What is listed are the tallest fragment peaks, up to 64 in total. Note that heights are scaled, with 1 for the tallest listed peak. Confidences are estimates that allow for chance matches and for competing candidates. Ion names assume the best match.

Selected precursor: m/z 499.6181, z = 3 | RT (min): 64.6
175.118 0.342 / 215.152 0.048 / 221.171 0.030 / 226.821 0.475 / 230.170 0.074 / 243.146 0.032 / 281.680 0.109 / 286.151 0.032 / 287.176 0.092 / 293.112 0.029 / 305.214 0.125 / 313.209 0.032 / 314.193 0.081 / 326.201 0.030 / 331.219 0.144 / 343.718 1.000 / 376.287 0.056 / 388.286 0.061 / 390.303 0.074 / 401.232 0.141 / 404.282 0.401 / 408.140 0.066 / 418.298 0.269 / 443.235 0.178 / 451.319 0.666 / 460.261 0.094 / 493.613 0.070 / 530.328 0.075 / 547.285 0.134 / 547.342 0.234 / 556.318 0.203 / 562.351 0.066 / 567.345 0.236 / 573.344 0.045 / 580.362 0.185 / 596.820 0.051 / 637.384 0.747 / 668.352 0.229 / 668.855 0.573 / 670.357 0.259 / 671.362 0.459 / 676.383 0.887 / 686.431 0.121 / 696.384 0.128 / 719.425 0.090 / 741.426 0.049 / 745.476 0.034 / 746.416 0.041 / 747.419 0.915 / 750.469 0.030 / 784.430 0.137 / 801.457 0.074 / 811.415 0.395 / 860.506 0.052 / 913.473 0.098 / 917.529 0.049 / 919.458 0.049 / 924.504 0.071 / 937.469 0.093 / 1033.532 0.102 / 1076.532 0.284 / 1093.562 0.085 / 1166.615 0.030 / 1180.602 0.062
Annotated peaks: 175.118 is y1 | 287.176 is y4++ | 305.214 is whole tag | 313.209 is y2-H2O | 314.193 is y2-NH3 | 331.219 is y2 | 343.718 is y5++ | 376.287 is a1 | 401.232 is y6++ | 404.282 is b1 | 408.140 is int(YED) | 443.235 is y3-NH3 | 460.261 is y3 | 493.613 is p-H2O+++ | 547.285 is y8++ | 556.318 is y4-NH3 | 567.345 is b2 | 573.344 is y4 | 686.431 is y5 | 696.384 is b3 | 784.430 is y6-NH3 | 801.457 is y6 | 811.415 is b4 | 913.473 is y7-NH3 | 924.504 is b5 | 1076.532 is y8-NH3 | 1093.562 is y8 | 1166.615 is b7
Putative peptide: [TMTpro]-VYEDLLERR
Match probability: 0.99
Other possibilities: nothing close
Modified residues: a TMTpro tag on the N-terminus | Theoretical neutral mass: 1495.8319 Da | Intensity explained: 40% | Taxon: Bdellovibrio bacteriovorus | Order not fixed by the main ion series: none
Probably mixed in: [TMTpro]-IEEALGEK[TMTpro], 3+, precursor 499.63. Ions: 451.319 is y1 | 547.342 is b2 | 580.362 is y2 | 637.384 is y3 | 676.383 is b3 | 747.419 is b4 | 750.469 is y4 | 860.506 is b5 | 917.529 is b6

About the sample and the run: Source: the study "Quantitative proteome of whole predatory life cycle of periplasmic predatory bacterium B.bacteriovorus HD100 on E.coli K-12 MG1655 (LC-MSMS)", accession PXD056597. Sample: Bdellovibrio bacteriovorus HD100. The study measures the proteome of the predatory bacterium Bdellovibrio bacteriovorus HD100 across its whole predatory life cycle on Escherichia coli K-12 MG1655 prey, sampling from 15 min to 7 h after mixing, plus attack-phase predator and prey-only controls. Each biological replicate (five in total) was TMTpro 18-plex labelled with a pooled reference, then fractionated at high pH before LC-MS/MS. Conditions of this sample: strain: HD100 and K-12 MG1655; material: cell pellet; genotype: wild type; medium: Ca/HEPES buffer. The protease here was trypsin. The instrument was Orbitrap Fusion Lumos.